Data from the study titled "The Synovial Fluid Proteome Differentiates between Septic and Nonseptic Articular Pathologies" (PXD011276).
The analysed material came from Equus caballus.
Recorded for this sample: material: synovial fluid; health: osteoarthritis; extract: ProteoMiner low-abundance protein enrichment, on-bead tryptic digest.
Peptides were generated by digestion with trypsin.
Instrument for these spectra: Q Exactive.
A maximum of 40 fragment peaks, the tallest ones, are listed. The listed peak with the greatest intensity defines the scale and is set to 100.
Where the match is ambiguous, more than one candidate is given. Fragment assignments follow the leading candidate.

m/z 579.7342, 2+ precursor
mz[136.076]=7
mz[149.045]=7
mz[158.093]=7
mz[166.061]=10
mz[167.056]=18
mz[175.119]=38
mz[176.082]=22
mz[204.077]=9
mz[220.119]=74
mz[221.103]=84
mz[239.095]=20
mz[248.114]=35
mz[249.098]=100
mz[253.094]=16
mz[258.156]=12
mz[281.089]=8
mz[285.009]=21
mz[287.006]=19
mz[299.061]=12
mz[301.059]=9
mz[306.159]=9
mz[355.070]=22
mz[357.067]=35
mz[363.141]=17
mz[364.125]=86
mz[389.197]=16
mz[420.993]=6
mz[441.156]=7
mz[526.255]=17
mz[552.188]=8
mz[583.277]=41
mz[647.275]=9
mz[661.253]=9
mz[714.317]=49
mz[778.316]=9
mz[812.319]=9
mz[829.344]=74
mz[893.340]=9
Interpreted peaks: y1-NH3 158.093 | y1 175.119 | b2-H2O 248.114 | b2-NH3 249.098 | y2 306.159 | b3-H2O 363.141 | b3-NH3 364.125 | y3-CH4SO 389.197 | internal HDMG 441.156 | y4-CH4SO 526.255 | b5-NH3 552.188 | y5-CH4SO 583.277 | y5 647.275 | y6-CH4SO 714.317 | y6 778.316 | y7-CH4SO 829.344 | y7 893.340
Sequence: QHDMGHM[+15.9949]MR (80%) or QHDMGHMM[+15.9949]R (10%) or QHDM[+15.9949]GHMMR (5%)
Species: Equus caballus